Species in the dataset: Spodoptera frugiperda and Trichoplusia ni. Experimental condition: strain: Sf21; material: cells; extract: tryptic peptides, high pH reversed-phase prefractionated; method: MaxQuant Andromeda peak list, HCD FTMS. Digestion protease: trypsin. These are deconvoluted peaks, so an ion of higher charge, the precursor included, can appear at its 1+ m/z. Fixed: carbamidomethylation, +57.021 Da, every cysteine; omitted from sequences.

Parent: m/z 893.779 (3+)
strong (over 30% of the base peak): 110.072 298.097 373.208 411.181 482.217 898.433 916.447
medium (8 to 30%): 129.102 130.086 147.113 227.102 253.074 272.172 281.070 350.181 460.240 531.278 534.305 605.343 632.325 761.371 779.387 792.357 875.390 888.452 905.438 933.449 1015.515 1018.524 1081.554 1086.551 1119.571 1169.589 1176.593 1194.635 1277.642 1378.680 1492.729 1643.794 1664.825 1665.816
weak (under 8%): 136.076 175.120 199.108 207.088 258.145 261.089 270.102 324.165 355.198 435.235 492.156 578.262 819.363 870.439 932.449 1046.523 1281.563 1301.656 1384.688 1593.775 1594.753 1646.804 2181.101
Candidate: CHLAPISHVATNTTGTLLCTASPEK
Conf.: 0.99
Mods: only the fixed ones; Elemental formula: C113H187N33O38S2; Calculated mass: 2678.3156 Da; Bond coverage: 20 of 24; Protein's organism: Spodoptera frugiperda; Stretches of unproven order: C1-H2, P5-S7, P23-E24
Assigned peaks:
147.113  y1+
373.208  y3+
460.240  y4+
531.278  y5+
632.325  y6+
792.357  y7+
905.438  y8+
1018.524  y9+
1119.571  y10+
1176.593  y11+
1277.642  y12+
1378.680  y13+
1492.729  y14+
1593.775  y15+
1664.825  y16+
298.097  b2+
411.181  b3+
482.217  b4+
779.387  b7+
916.447  b8+
1015.515  b9+
1086.551  b10+
129.102  y1-H2O+
130.086  y1-NH3+
258.145  y2-H2O+
355.198  y3-H2O+
1646.804  y16-H2O+
2181.101  y21-NH3+
761.371  b7-H2O+
898.433  b8-H2O+
1169.589  b11-H2O+
1384.688  b13-H2O+
1643.794  b16-H2O+
270.102  a2+
888.452  a8+
199.108  int. PE-CO
227.102  int. PE
324.165  int. SHV
435.235  int. PISH
534.305  int. PISHV
605.343  int. PISHVA
110.072  H immonium
1665.816  y16+ isotope